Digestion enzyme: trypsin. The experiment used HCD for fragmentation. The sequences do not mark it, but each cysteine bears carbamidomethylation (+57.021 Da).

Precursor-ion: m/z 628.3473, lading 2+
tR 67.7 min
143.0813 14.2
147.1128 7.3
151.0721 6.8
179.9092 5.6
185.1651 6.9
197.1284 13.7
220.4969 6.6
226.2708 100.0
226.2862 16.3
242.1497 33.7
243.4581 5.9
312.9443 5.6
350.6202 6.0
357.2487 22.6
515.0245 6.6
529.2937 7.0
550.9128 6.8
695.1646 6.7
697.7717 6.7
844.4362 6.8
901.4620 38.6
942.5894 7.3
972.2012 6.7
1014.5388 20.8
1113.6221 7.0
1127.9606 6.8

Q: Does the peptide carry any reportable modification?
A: No.

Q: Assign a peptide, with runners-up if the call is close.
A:
- AAVIGDTVGDPLK	firm, 99%

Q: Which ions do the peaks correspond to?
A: [(901.46, "y9"), (242.15, "b3"), (357.25, "y3"), (1014.54, "y10"), (143.08, "b2"), (147.11, "y1"), (529.29, "y5"), (1113.62, "y11"), (844.44, "y8")]

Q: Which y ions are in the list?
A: y1, y3, y5, y8, y9, y10 and y11.